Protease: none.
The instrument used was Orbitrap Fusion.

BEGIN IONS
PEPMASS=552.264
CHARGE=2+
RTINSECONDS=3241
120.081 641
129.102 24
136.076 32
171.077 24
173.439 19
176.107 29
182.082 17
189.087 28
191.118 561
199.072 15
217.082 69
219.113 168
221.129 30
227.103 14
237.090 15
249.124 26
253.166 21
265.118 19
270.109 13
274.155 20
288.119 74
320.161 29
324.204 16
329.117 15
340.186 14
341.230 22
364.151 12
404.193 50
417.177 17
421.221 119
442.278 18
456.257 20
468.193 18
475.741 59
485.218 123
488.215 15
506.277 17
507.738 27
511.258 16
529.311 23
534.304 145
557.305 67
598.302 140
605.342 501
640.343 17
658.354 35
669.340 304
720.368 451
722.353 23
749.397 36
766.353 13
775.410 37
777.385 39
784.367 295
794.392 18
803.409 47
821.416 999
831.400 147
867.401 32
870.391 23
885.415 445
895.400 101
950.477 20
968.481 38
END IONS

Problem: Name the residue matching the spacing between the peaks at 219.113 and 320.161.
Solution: Gap of 101.048 observed, consistent with residue mass 101.048 for threonine (T).

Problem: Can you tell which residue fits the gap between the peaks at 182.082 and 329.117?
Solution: Measured gap 147.035 versus residue mass 147.035: a match to methionine (M) with oxidation.

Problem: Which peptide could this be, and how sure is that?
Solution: AFTDAIRM[+15.9949]Y (prob. 99%)

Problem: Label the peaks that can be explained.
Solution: 182.082 is y1, 329.117 is y2, 485.218 is y3, 598.302 is y4, 669.340 is y5, 784.367 is y6, 885.415 is y7, 219.113 is b2, 320.161 is b3, 775.410 is b7, 265.118 is y2-CH4SO, 421.221 is y3-CH4SO, 468.193 is y3-NH3, 534.304 is y4-CH4SO, 605.342 is y5-CH4SO, 720.368 is y6-CH4SO, 766.353 is y6-H2O, 821.416 is y7-CH4SO, 867.401 is y7-H2O, 968.481 is y8-CH4SO, 507.738 is y8-H2O++, 417.177 is b4-H2O, 488.215 is b5-H2O, 191.118 is a2, 189.087 is int(TD-CO), 199.072 is int(TD-H2O), 217.082 is int(TD), 221.129 is int(FT-CO), 249.124 is int(FT), 270.109 is int(TDA-H2O), 288.119 is int(TDA), 341.230 is int(AIR), 364.151 is int(FTD), 456.257 is int(DAIR), 120.081 is imm(F), 136.076 is imm(Y)

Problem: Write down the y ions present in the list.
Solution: y1, y2, y3, y4, y5, y6 and y7.

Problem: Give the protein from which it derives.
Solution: Protein Niban 2 (NIBAN2, Q96TA1), residues 208 to 216.

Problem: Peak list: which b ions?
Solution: b2, b3 and b7.